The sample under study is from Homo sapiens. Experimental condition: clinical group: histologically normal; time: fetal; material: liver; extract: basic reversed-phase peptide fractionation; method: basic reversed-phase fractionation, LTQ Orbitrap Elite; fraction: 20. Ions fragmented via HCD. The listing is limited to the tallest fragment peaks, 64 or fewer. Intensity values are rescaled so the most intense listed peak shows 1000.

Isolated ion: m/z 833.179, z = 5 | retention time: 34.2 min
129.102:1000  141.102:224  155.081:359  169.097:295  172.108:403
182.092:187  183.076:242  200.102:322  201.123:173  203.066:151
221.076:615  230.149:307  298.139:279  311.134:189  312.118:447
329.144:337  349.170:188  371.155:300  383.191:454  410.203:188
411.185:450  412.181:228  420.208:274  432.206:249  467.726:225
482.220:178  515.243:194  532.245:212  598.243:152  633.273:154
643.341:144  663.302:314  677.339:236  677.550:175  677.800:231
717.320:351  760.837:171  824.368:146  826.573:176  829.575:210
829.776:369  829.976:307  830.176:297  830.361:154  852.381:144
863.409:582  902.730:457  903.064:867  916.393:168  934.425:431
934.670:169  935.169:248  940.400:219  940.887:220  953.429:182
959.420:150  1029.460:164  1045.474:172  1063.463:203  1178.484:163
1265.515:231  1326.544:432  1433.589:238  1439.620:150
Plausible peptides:
1. QAEVANQETKEDLPAENGETKTEESPASDEAGEKEAKSD (90%)
Molecular formula: C168H269N47O76
Share of listed intensity explained: 68%
Bonds covered: 15 of 38
Taxon: Homo sapiens
Stretches of unproven order: Q1-A2, V4-L13, P14-N17, G18-K21, T22-E24, P26-A27, S28-D29, G32-E33, K34-E35, S38-D39
Marked peaks:
129.102:1000 [unassigned]  141.102:224 [internal PA-CO]  155.081:359 [unassigned]  169.097:295 [internal PA]  172.108:403 [a2]
182.092:187 [b2-H2O]  183.076:242 [b2-NH3]  200.102:322 [b2]  201.123:173 [unassigned]  203.066:151 [y2-H2O]
221.076:615 [y2]  230.149:307 [internal TK]  298.139:279 [internal PAE]  311.134:189 [b3-H2O]  312.118:447 [b3-NH3]
329.144:337 [b3]  349.170:188 [y3]  371.155:300 [internal PASD]  383.191:454 [unassigned]  410.203:188 [b4-H2O]
411.185:450 [b4-NH3]  412.181:228 [internal PAEN]  420.208:274 [y4]  432.206:249 [y8^2+]  467.726:225 [y9^2+]
482.220:178 [b5-NH3]  515.243:194 [unassigned]  532.245:212 [y10^2+]  598.243:152 [internal PAENGE]  633.273:154 [y12^2+]
643.341:144 [unassigned]  663.302:314 [b12-H2O^2+]  677.339:236 [y6]  677.550:175 [unassigned]  677.800:231 [unassigned]
717.320:351 [y14^2+]  760.837:171 [y15^2+]  824.368:146 [unassigned]  826.573:176 [unassigned]  829.575:210 [precursor-H2O^5+]
829.776:369 [precursor-NH3^5+]  829.976:307 [precursor-NH3^5+ isotope]  830.176:297 [precursor-NH3^5+ 2nd isotope]  830.361:154 [unassigned]  852.381:144 [b8-H2O]
863.409:582 [y8]  902.730:457 [y26^3+]  903.064:867 [y26^3+ isotope]  916.393:168 [unassigned]  934.425:431 [b17^2+]
934.670:169 [unassigned]  935.169:248 [unassigned]  940.400:219 [y18^2+]  940.887:220 [unassigned]  953.429:182 [b9-H2O]
959.420:150 [unassigned]  1029.460:164 [unassigned]  1045.474:172 [y10-H2O]  1063.463:203 [unassigned]  1178.484:163 [unassigned]
1265.515:231 [unassigned]  1326.544:432 [unassigned]  1433.589:238 [unassigned]  1439.620:150 [unassigned]